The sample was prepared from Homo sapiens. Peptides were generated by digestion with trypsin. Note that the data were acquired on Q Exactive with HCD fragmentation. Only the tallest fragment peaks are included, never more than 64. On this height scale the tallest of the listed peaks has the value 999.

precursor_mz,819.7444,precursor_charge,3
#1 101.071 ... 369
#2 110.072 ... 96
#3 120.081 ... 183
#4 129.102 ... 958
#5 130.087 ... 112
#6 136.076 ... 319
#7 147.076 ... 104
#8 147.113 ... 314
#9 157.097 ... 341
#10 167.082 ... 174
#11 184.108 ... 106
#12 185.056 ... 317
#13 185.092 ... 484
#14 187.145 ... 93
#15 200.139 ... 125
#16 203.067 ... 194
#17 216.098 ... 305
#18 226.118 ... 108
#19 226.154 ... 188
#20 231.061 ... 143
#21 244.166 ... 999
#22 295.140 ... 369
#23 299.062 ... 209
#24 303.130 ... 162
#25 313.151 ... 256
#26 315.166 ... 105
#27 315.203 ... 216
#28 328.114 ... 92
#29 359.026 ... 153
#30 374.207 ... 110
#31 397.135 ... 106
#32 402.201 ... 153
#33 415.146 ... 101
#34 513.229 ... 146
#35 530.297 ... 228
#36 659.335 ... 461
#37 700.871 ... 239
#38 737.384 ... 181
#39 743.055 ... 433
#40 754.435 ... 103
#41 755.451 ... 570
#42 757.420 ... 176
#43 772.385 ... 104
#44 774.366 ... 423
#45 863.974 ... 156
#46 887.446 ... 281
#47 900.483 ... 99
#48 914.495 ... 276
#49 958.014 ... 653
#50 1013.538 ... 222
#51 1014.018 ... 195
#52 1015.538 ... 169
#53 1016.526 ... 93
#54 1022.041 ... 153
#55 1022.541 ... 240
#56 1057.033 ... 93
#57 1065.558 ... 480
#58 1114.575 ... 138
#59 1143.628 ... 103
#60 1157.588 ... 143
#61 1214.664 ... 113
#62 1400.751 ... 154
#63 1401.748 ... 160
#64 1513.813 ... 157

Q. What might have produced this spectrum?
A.
1. DDPSQSTNVLGEAKKLN[+0.9840]ESQAPK [high]

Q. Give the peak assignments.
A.
immonium Q 101.071
y1-18 129.102
y1-17 130.087
y1 147.113
int PS-28 157.097
int PS-18 167.082
int PS 185.092
int AK 200.139
a2 203.067
int SQ 216.098
y2-18 226.154
b2 231.061
y2 244.166
int PSQ-18 295.140
int SQS 303.130
int PSQ 313.151
int TNV 315.166
y3 315.203
b3 328.114
b4-18 397.135
int STNV 402.201
b4 415.146
y5 530.297
y6 659.335
y13^2+ 700.871
y21^3+ 743.055
y14^2+ 757.420
y7 774.366
y16^2+ 863.974
y8 887.446
y17^2+ 914.495
y18^2+ 958.014
y19-17^2+ 1013.538
y9 1015.538
y19^2+ 1022.041
y19^2+ iso1 1022.541
y20-17^2+ 1057.033
y20^2+ 1065.558
y10 1143.628
y11 1214.664
y13 1400.751
y13 iso1 1401.748
y14 1513.813